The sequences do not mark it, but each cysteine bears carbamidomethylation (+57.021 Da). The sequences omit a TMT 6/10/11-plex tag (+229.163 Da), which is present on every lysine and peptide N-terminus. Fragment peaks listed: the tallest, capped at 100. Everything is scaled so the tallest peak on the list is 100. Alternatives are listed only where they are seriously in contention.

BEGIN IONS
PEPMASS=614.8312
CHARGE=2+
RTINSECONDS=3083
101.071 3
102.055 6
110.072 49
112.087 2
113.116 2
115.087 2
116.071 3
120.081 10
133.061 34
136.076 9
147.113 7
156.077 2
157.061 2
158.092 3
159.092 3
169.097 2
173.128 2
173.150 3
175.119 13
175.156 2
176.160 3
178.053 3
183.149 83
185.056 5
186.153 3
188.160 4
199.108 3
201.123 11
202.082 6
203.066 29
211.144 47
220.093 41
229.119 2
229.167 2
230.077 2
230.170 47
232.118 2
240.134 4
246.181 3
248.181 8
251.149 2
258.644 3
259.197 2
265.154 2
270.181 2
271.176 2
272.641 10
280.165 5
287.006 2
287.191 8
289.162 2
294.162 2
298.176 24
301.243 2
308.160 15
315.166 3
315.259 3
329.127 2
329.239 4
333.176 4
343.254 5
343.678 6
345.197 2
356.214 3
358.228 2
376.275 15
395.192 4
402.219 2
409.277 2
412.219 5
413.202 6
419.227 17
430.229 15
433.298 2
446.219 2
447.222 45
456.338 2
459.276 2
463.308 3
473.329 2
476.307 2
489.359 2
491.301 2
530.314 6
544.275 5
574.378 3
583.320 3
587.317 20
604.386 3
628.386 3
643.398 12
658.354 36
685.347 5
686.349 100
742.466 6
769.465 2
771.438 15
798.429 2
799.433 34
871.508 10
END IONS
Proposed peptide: GCPAALPLSN
Conf.: near certain
PTMs: only the fixed ones; Formula: C50[13C]4H90N13[15N]O16S; Precursor error: -0.5 ppm; Intensity explained: 50%; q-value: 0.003; Protein: Transforming growth factor-beta-induced protein ig-h3 (TGFBI, Q15582); Protein's organism: Homo sapiens
Marked peaks: y1 +N at 133.061, y2 +S at 220.093, y3 +L at 333.176, y4 +P at 430.229, b1 +G at 287.191, b2 +C at 447.222, b3 +P at 544.275, b5 +AA at 686.349, b6 +L at 799.433, y2-H2O at 202.082, y2-NH3 at 203.066, y3-H2O at 315.166, y4-H2O at 412.219, y4-NH3 at 413.202, a1 at 259.197, a2 at 419.227, a5 at 658.354, a6 at 771.438, int. PAA at 240.134, int. PLS-H2O at 280.165, int. PLS at 298.176, int. CPA at 329.127, cleaved tag at 230.170

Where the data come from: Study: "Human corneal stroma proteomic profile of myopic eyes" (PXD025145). Sample organism: Homo sapiens. Cross-sectional case-control study comparing the corneal stroma proteome of eyes with low versus high myopia, using lenticules removed during small incision lenticule extraction surgery. Nine eyes per group were pooled into three mixtures per group, labelled with TMT and analysed together in one multiplex split into fractions; key proteins were validated by PRM. Experimental condition: run type: fraction series; material: corneal stroma tissue (surgical lenticule); clinical group: myopia; tmt channels: low myopia (3 pools) and high myopia (3 pools); fraction: fraction 8. Enzyme: trypsin. The spectra come from Q Exactive, and fragmentation was by HCD.